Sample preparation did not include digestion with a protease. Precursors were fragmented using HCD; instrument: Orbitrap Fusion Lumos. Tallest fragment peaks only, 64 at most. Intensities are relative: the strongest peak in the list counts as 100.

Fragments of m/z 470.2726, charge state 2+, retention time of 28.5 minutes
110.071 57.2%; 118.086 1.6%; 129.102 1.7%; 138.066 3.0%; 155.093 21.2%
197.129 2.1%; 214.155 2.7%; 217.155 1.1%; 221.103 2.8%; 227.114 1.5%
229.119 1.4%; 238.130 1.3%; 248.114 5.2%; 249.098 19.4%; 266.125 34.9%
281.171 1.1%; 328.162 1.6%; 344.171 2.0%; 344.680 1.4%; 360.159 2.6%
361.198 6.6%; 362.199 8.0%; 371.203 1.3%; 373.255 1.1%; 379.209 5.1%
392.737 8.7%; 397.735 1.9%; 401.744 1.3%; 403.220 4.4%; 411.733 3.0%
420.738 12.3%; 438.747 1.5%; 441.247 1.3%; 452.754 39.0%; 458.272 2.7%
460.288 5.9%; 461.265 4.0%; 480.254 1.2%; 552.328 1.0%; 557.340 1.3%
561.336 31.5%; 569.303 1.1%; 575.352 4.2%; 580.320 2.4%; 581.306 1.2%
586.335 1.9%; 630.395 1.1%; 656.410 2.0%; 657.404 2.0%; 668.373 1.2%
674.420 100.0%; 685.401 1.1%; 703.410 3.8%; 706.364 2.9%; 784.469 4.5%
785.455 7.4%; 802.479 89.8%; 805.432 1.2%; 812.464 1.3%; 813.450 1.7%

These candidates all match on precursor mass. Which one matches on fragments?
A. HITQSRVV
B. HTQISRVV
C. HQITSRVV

It's C: HQITSRVV. The number of matched b and y ions is 9 for A, 9 for B and 14 for C.

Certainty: 99%
Ion assignments:
Imm-H	110.071
y1	118.086
y2	217.155
a2	238.130
b2-H2O	248.114
b2-NH3	249.098
b2	266.125
y5^2+	281.171
b3-H2O	361.198
b6^2+	362.199
y3	373.255
b3	379.209
y7-H2O^2+	392.737
y7^2+	401.744
b7-NH3^2+	403.220
b7^2+	411.733
int ITSR	458.272
y4	460.288
precursor-H2O^2+	461.265
b4	480.254
y5	561.336
y6-H2O	656.410
y6	674.420
b6-NH3	706.364
y7-H2O	784.469
y7-NH3	785.455
y7	802.479
b7-NH3	805.432